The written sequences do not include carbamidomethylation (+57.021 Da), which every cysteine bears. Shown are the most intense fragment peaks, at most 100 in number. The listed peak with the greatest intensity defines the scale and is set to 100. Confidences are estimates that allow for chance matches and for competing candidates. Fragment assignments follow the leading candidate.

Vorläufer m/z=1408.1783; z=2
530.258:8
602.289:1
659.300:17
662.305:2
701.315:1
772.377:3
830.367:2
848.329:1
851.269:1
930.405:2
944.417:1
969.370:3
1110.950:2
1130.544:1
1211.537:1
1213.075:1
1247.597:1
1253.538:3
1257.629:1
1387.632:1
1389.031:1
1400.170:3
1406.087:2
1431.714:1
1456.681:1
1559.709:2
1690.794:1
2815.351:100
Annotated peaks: prec at 2815.351, y5 at 659.300, y4 at 530.258, y6 at 772.377, b8-H2O at 830.367, b9-NH3 at 930.405, y14 at 1456.681, b7-H2O at 701.315
Plausible peptides:
  NTSVTSEEVEAVLAEGADAGLIEPEER - 60%
  anything else - 40%
Neutral mass: 2814.342 Da

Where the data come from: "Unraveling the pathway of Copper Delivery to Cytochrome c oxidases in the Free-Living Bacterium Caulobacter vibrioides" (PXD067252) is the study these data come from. Source species: Caulobacter vibrioides NA1000. Recorded for this sample: strain: NA1000; material: whole cells. Proteins were proteolysed with trypsin. Spectra from timsTOF Pro.